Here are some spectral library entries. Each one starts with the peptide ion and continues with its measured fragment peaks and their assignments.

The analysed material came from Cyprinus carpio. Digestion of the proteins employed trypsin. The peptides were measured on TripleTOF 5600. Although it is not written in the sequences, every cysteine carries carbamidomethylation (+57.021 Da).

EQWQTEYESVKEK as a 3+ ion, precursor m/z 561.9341
102.058 <39>
129.065 <19>
129.104 <30>
136.077 <47> Y immonium
147.113 <14> y1
159.092 <60> W immonium
195.076 <13>
203.104 <25> TE-28 internal
204.111 <16>
212.104 <19>
213.087 <14> TE-18 internal
231.096 <30> TE internal
240.100 <61> b2-18
247.108 <16>
258.108 <22> b2
276.155 <37> y2
298.118 <45>
315.149 <50>
324.116 <11>
380.148 <13> YES internal
381.158 <19>
386.238 <16> y3-18
404.255 <34> y3
409.157 <11>
426.176 <30> b3-18
441.737 <17> y7(2+)
443.216 <11>
444.240 <14>
503.324 <22> y4
556.767 <30> y9(2+)
590.349 <58> y5
595.292 <17>
611.802 <44> y10-18(2+)
612.296 <47> y10-17(2+)
620.245 <11>
620.805 <11> y10(2+)
691.297 <13>
701.376 <24> y6-18
705.350 <15>
713.844 <47> y11(2+)
718.390 <14>
719.397 <95> y6
723.364 <15>
730.429 <11>
780.463 <14>
784.337 <11> b6-18
834.403 <8>
860.416 <8>
867.393 <8>
872.464 <6>
882.448 <100> y7
891.452 <11>
908.453 <22>
938.512 <8>
994.478 <11> y8-17
1011.496 <25> y8
1059.452 <6>
1094.549 <16> y9-18
1112.548 <99> y9
1223.561 <17> y10-17
1234.584 <5>
1240.609 <11> y10
1391.644 <22>
1408.685 <21> y11-18
ID confidence: 0.99

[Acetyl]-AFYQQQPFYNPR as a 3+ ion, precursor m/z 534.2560
120.080 <19> F immonium
136.073 <16> Y immonium
173.126 <6>
201.115 <6>
222.085 <9>
239.111 <6>
240.094 <13>
240.143 <12>
241.068 <6>
257.114 <6>
283.148 <10>
292.135 <6>
311.136 <7> FY internal
372.213 <6>
386.213 <9> y3
401.207 <9>
415.193 <6>
439.207 <6>
494.253 <6>
504.271 <10>
506.052 <6>
516.261 <6>
522.242 <6>
549.271 <45> y4
567.256 <19> FYQQ internal
568.294 <6>
576.375 <6>
584.298 <7>
639.304 <6>
640.294 <6>
643.325 <6>
696.352 <6> y5
702.386 <2>
707.358 <6>
793.394 <100> y6
794.424 <6>
803.425 <6>
813.446 <7>
835.414 <8>
873.385 <6>
921.450 <12> y7
921.500 <6>
1015.453 <9>
1018.410 <3>
1018.468 <3>
1049.533 <9> y8
1337.807 <3>
1360.690 <3>
1374.787 <3>
1468.847 <3>
1539.542 <3>
1576.857 <3>
1603.717 <3>
ID confidence: 0.99